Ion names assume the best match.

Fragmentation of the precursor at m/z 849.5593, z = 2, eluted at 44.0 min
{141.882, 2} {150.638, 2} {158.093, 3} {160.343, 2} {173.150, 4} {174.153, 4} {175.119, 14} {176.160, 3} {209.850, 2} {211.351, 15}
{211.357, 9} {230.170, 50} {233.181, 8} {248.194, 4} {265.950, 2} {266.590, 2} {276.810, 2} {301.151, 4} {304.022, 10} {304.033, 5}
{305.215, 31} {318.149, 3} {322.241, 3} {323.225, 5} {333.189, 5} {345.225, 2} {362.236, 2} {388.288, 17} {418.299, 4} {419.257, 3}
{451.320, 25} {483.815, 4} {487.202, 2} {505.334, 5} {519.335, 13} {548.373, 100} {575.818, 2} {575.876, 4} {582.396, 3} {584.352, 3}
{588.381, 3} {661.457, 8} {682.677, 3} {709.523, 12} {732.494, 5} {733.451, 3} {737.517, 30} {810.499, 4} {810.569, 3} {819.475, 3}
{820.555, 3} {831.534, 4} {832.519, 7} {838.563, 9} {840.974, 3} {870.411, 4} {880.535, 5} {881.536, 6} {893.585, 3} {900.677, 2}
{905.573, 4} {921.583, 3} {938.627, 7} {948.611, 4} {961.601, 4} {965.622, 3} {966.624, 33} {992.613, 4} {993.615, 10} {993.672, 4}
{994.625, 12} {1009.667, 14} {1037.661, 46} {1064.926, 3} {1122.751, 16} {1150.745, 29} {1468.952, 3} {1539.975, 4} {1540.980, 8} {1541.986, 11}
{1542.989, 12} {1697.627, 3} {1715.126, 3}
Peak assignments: 451.320 -> y1, 548.373 -> y2, 661.457 -> y3, 732.494 -> y4, 961.601 -> y6, 737.517 -> b1, 838.563 -> b2, 966.624 -> b3, 1037.661 -> b4, 519.335 -> b4^2, 1150.745 -> b5, 575.876 -> b5^2, 820.555 -> b2-H2O, 948.611 -> b3-H2O, 709.523 -> a1, 810.569 -> a2, 938.627 -> a3, 1009.667 -> a4, 1122.751 -> a5, 301.151 -> internal TQA, 305.215 -> cleaved tag
Sequences that fit: {"[+304.2071]-K[+304.2071]TQALPK[+304.2071]": 0.99}
Calculated mass: 1697.1021 Da; Backbone bonds with an ion: 6 of 6; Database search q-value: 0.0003; Protein match: Adenosine kinase (Adk, Q64640); Measured neutral mass: 1697.104 Da

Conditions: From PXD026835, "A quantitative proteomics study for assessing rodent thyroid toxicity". This sample is of Rattus norvegicus origin. Sample conditions: strain: Wistar (RjHan:WI), male; material: liver; fraction: 1. Digestion of the proteins employed trypsin. The spectra come from Q Exactive HF, and fragmentation was by HCD.